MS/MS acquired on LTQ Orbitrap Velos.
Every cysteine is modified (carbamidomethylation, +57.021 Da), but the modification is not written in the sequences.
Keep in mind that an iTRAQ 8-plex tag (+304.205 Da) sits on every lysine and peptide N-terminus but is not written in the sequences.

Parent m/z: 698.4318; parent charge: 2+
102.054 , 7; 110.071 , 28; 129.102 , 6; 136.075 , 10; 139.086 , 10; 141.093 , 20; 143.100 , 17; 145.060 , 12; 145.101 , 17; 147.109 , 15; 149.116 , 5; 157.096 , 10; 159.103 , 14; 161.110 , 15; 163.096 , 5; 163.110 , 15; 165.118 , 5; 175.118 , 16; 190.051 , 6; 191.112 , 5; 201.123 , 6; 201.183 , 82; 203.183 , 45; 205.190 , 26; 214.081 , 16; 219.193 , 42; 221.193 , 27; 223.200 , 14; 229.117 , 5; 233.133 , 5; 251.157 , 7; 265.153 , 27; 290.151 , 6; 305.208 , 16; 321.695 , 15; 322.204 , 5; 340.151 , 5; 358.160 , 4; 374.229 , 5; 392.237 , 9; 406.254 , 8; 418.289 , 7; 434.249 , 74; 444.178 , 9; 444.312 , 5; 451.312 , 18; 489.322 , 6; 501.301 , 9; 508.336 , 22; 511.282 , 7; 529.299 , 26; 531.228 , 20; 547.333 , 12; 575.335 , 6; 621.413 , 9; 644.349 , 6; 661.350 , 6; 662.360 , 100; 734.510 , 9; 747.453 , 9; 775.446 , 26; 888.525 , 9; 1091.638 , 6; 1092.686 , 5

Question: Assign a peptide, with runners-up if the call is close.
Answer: ELDLLGK (99%)

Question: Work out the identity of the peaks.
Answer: {"662.360": "b3", "434.249": "b1", "775.446": "b4", "508.336": "y2", "451.312": "y1", "305.208": "whole tag", "547.333": "b2", "888.525": "b5", "734.510": "y4", "747.453": "a4", "621.413": "y3", "406.254": "a1", "102.054": "Imm-E", "644.349": "b3-H2O"}

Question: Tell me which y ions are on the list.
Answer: y1, y2, y3 and y4.

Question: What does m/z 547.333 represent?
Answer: The annotation at m/z 547.333 is b2, which stands for the first 2 residues (EL), charge 1+.

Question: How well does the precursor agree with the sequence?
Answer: Theory gives m/z 698.4370; the error is then -7.4 ppm.

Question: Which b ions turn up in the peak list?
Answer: b1, b2, b3, b4 and b5.